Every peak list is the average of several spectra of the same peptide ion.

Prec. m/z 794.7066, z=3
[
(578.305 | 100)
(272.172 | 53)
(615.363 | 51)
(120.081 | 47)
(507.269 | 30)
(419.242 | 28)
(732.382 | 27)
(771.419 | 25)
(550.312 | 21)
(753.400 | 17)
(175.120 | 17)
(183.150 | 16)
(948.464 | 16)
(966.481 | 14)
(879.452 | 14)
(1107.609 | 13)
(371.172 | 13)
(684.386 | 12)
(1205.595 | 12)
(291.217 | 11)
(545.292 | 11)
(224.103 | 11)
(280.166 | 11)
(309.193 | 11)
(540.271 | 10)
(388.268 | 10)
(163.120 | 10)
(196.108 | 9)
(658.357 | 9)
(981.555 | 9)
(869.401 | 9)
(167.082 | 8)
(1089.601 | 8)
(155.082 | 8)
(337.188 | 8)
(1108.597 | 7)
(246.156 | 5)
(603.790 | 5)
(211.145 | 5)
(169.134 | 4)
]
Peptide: [iTRAQ4plex]-TFGGAPGFSLGS[Phospho]PLSS[Phospho]PVFPR
Estimated probability: 0.95
Mods: an iTRAQ 4-plex tag on the N-terminus, phosphorylation on S12 and phosphorylation on S16
Monoisotopic mass: 2381.0980 Da
Protein match: Desmin (Des, P31001)
Species: Mus musculus
Peak annotations: 175.120 y1 | 272.172 y2 | 419.242 y3 | 615.363 y5 | 869.401 y7 | 540.271 y9²⁺ | 246.156 b1 | 507.269 b4 | 578.305 b5 | 732.382 b7 | 879.452 b8 | 966.481 b9 | 684.386 y6-H3PO4 | 771.419 y7-H3PO4 | 981.555 y9-H3PO4 | 948.464 b9-H2O | 550.312 a5 | 155.082 int(PG) | 183.150 int(PL-CO) | 211.145 int(PL) | 120.081 imm F

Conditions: The analysed material came from Mus musculus. Fragmented by HCD.